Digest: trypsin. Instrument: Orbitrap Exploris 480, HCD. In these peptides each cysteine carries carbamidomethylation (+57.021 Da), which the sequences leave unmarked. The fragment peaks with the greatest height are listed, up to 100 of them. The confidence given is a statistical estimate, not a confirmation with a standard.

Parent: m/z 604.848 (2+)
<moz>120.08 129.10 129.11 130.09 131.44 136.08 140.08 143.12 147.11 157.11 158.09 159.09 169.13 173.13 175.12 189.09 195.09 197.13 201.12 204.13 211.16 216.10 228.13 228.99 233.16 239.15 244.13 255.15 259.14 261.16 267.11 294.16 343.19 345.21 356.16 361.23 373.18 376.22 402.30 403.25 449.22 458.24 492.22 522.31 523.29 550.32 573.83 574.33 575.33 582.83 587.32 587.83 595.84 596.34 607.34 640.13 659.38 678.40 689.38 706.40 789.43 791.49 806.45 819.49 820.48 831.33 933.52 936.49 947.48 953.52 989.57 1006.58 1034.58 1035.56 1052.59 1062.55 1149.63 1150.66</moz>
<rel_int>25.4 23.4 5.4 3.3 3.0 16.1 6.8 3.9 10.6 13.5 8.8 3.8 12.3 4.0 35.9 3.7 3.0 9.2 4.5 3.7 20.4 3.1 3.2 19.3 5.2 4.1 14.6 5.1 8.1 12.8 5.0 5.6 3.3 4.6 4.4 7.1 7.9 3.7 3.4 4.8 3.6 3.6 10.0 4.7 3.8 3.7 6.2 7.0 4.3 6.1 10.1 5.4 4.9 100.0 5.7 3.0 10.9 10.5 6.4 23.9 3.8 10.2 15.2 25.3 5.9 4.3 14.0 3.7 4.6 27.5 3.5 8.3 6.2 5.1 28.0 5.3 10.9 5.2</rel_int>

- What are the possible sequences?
  RVFFGVLNTR, probability 0.99

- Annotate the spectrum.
  y1 (175.12), y6 (659.38), y7 (806.45), y8 (953.52), y9 (1052.59), b3 (403.25), b4 (550.32), b6 (706.40), b7 (819.49), b9 (1034.58), y1-H2O (157.11), y1-NH3 (158.09), y2-NH3 (259.14), y3-NH3 (373.18), y7-NH3 (789.43), y8-NH3 (936.49), y9-NH3 (1035.56), b2-NH3 (239.15), b6-NH3 (689.38), a1 (129.11), a7 (791.49), parent-H2O++ (595.84), parent-NH3++ (596.34), internal NT (216.10), internal LN (228.13), Imm-F (120.08)

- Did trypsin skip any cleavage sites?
  Missed after R1; count 1.

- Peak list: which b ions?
  b3, b4, b6, b7 and b9.

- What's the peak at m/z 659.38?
  Ion: y6. m/z: 659.38. Corresponds to the last 6 residues (GVLNTR), charge 1+.